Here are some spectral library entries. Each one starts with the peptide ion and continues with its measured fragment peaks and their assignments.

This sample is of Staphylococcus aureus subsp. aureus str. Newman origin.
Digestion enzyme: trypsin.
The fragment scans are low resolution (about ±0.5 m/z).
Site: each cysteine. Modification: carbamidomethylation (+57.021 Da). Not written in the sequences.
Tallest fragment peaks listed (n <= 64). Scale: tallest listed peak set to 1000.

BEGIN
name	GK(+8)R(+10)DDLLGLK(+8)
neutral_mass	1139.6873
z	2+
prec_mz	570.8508
<226.13, 31>, <230.05, 74>
<242.21, 26>, <268.20, 27> [y2]
<302.21, 51>, <303.30, 26>
<325.23, 108> [y3], <341.24, 31>
<358.22, 31>, <360.35, 34> [b3]
<385.18, 47>, <386.20, 45>
<403.18, 48>, <423.37, 47>
<437.31, 72>, <438.44, 47>
<442.66, 48>, <454.32, 50>
<470.51, 83>, <479.78, 167>
<493.92, 99> [b9^2], <511.35, 377>
<531.44, 118>, <544.36, 207>
<551.43, 153> [y5], <552.57, 459>
<553.33, 209>, <561.69, 1000> [precursor-H2O^2]
<562.34, 151>, <590.37, 137> [b5]
<610.41, 231>, <612.32, 65>
<613.28, 39>, <630.22, 124>
<666.58, 46> [y6], <668.39, 55>
<687.62, 40>, <703.47, 62> [b6]
<712.51, 53>, <721.45, 38>
<738.46, 144>, <747.55, 43>
<755.49, 191>, <781.54, 34> [y7]
<788.57, 33>, <797.53, 35>
<798.48, 41> [b7-H2O], <815.59, 37>
<816.51, 193> [b7], <839.56, 183>
<872.57, 43>, <873.58, 135> [b8]
<894.53, 65>, <895.57, 42>
<898.51, 61>, <911.56, 355>
<912.49, 48>, <915.35, 69>
<968.56, 54> [b9-H2O], <985.66, 49>
<986.63, 262> [b9], <987.65, 37> [b9 isotope]
<994.62, 27>, <1004.73, 33>
END
ID confidence: near certain

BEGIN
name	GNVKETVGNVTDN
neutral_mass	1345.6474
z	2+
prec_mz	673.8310
<243.22, 20> [a3], <244.21, 27>
<246.13, 18>, <248.14, 38> [y2]
<298.15, 19>, <326.32, 21>
<328.20, 20>, <331.22, 18> [y3-H2O]
<347.24, 22>, <349.14, 82> [y3]
<354.22, 30>, <382.36, 22> [b4-NH3]
<431.25, 22> [y4-NH3], <442.19, 75>
<443.32, 58>, <448.24, 45> [y4]
<487.15, 54>, <499.59, 55>
<501.06, 30>, <526.99, 43>
<528.17, 73>, <545.37, 44> [y5-NH3]
<557.46, 48>, <588.45, 69> [y11^2]
<599.08, 73>, <607.73, 71>
<619.34, 212> [y6], <629.45, 173> [b6]
<644.56, 89>, <655.58, 364>
<656.46, 383>, <657.42, 86>
<664.51, 1000> [precursor-H2O^2], <665.30, 86>
<710.50, 73> [b7-H2O], <718.43, 80> [y7]
<728.47, 346> [b7], <752.18, 25>
<780.23, 21>, <785.63, 19>
<787.88, 32>, <807.31, 23>
<816.50, 25>, <819.44, 48> [y8]
<828.24, 23>, <846.55, 57>
<847.52, 64>, <880.86, 21>
<882.49, 38> [b9-NH3], <887.60, 33>
<895.67, 17>, <899.45, 136> [b9]
<928.55, 22>, <948.48, 50> [y9]
<976.66, 18>, <980.80, 25>
<981.61, 44> [b10-NH3], <998.61, 264> [b10]
<1076.55, 42> [y10], <1082.74, 43>
<1083.62, 19>, <1089.66, 29>
<1099.64, 81> [b11], <1172.57, 18>
END
ID confidence: near certain

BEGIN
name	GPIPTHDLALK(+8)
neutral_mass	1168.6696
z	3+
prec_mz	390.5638
<127.06, 37> [a2], <137.10, 11>
<155.03, 65>, <185.19, 11>
<215.11, 14>, <240.14, 52> [a3]
<268.17, 63>, <272.17, 11>
<302.21, 30> [b6^2], <339.23, 25> [y3]
<371.60, 119> [y10^3], <372.33, 23>
<373.25, 19>, <375.38, 19>
<381.40, 93>, <385.41, 19>
<420.84, 25>, <435.12, 11>
<438.34, 15>, <442.71, 37>
<451.80, 1000> [y8^2 or b9^2], <478.48, 40>
<499.33, 20>, <508.34, 409> [y9^2 or b10^2]
<513.34, 36>, <565.42, 31>
<567.39, 18> [y5], <704.53, 16>
END
ID confidence: near certain

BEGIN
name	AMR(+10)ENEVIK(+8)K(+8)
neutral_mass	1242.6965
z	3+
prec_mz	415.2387
<127.13, 64>, <129.12, 26>
<130.11, 19>, <137.07, 141> [y1-H2O]
<147.10, 20>, <155.06, 61> [y1]
<158.16, 19>, <167.18, 17>
<175.08, 145> [a2], <185.11, 43>
<186.10, 36>, <203.19, 28> [b2]
<205.20, 23>, <209.19, 17>
<214.06, 20>, <225.16, 38>
<226.13, 76>, <227.14, 18>
<244.17, 118>, <249.20, 22>
<250.20, 166>, <251.44, 64>
<252.19, 162> [y4^2], <291.22, 68> [y2]
<307.63, 172>, <322.19, 107>
<371.02, 419> [b6^2], <397.39, 397>
<398.26, 353>, <403.41, 513>
<404.34, 771> [y3], <405.61, 1000>
<406.45, 697>, <408.76, 267>
<451.82, 141>, <460.81, 230>
<485.38, 66> [y4-H2O], <498.37, 111> [b4]
<502.46, 97>, <503.44, 513> [y4]
<512.56, 276> [y8-H2O^2], <521.29, 545> [y8^2]
<554.20, 370>, <577.71, 131>
<578.41, 159>, <585.42, 286>
<586.71, 483> [y9^2], <612.32, 132> [b5]
<613.34, 67> [b5 isotope], <616.48, 96>
<632.54, 63> [y5], <653.37, 49>
<654.36, 75>, <690.35, 36>
<691.49, 38>, <700.44, 52>
<724.36, 54> [b6-NH3], <739.31, 31>
<740.37, 52>, <741.39, 480> [b6]
<742.39, 46> [b6 isotope], <840.41, 70> [b7]
<887.66, 17>, <953.52, 67> [b8]
END
ID confidence: near certain

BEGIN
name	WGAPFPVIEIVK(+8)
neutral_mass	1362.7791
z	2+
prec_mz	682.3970
<217.13, 18>, <227.06, 34>
<244.06, 123> [b2], <245.15, 19>
<270.04, 27>, <298.06, 32>
<315.10, 247> [b3], <316.14, 13>
<367.27, 13> [y3], <403.33, 25> [y7^2]
<406.89, 12>, <440.34, 14>
<467.26, 16>, <476.68, 41>
<495.43, 14>, <496.36, 42> [y4]
<525.29, 384> [y9^2], <531.33, 30> [a5]
<558.32, 23>, <559.26, 71> [b5]
<560.76, 245> [y10^2], <561.40, 24>
<569.28, 38>, <608.77, 30>
<624.38, 36>, <651.72, 45>
<659.70, 131>, <664.51, 159>
<665.41, 53>, <668.33, 39>
<672.82, 47>, <673.67, 57>
<748.70, 23>, <785.61, 25>
<786.55, 45>, <795.49, 43>
<796.34, 52>, <804.48, 39>
<805.56, 341> [y7], <808.71, 24>
<835.77, 25>, <861.80, 23>
<865.64, 25>, <868.63, 24> [b8]
<871.23, 23>, <900.36, 29>
<903.49, 37>, <904.75, 27>
<922.82, 59>, <952.73, 70> [y8]
<965.86, 16>, <974.44, 24>
<991.60, 18>, <997.65, 22> [b9]
<1036.57, 23>, <1049.06, 176>
<1049.74, 1000> [y9], <1050.88, 21> [y9 isotope]
<1120.85, 76> [y10], <1137.47, 34>
<1150.46, 14>, <1159.70, 26> [y11-H2O]
<1177.76, 56> [y11], <1192.72, 25>
END
ID confidence: near certain